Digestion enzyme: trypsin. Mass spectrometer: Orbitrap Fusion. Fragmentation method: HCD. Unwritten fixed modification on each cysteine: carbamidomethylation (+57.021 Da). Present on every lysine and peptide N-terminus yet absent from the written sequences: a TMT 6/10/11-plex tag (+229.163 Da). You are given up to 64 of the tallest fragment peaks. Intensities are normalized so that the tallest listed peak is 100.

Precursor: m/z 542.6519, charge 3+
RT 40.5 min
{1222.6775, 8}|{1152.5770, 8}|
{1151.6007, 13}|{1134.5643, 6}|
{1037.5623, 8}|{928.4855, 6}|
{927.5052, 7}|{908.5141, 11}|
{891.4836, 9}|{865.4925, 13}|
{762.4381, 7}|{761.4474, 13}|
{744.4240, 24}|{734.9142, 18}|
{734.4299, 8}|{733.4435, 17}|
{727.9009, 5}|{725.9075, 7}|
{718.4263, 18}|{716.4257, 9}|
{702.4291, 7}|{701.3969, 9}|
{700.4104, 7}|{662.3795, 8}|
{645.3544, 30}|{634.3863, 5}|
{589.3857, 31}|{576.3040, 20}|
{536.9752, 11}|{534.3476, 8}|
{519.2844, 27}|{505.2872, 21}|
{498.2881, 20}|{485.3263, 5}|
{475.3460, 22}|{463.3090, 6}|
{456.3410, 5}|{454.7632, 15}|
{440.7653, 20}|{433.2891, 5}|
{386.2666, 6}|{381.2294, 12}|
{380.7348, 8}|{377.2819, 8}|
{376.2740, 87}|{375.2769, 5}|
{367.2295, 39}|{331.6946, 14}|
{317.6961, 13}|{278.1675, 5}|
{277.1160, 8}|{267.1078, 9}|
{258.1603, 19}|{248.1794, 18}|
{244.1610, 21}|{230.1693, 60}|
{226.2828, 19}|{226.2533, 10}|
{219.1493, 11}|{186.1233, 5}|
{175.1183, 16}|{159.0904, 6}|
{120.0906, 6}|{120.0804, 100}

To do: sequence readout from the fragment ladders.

Converting the precursor at m/z 542.6519 (3+) to neutral mass gives 1624.934 Da.

For the y series, read from the C-terminus and start from water plus a proton (19.018):
y1 376.2740: +357.2562 = K(+229.16)
y2 475.3460: +99.0720 = V
y3 589.3857: +114.0397 = N
y4 718.4263: +129.0406 = E
y5 865.4925: +147.0662 = F
Final y -> MH+: 760.45 = a gap, not read here

b series from the N-terminal end, starting value H+ (1.007):
b1 386.2666: +385.2593 = R with the terminal +229.16
b3 662.3795: +276.1129 = a gap consistent with E + F
b4 761.4474: +99.0679 = V
b5 908.5141: +147.0667 = F
b6 1037.5623: +129.0482 = E
b7 1151.6007: +114.0384 = N
Whole peptide (MH+, less water) minus the last b ion: 456.33 = a gap consistent with K(+229.16) + V

From these steps alone: R[276.1129]VFENVK.

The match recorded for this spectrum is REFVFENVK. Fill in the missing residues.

The gap of 276.1129 is EF, calculated 276.111.
The whole peptide comes to 1624.934 Da, against 1624.934 measured.

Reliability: almost certain
Explained peaks: 120.0804 = F immonium | 376.2740 = y1 | 230.1693 = whole tag | 589.3857 = y3 | 645.3544 = b3-NH3 | 519.2844 = b6^2 | 744.4240 = b4-NH3 | 475.3460 = y2 | 576.3040 = b7^2 | 498.2881 = b2-NH3 | 258.1603 = b2^2 | 718.4263 = y4 | 454.7632 = b5^2 | 331.6946 = b3^2 | 865.4925 = y5 | 761.4474 = b4 | 1151.6007 = b7 | 381.2294 = b4^2 | 908.5141 = b5 | 536.9752 = prec-NH3^3 | 891.4836 = b5-NH3 | 701.3969 = y4-NH3 | 662.3795 = b3 | 1222.6775 = y8-H2O | 1037.5623 = b6 | 277.1160 = internal EF | 700.4104 = y4-H2O | 386.2666 = b1 | 1134.5643 = b7-NH3 | 634.3863 = a3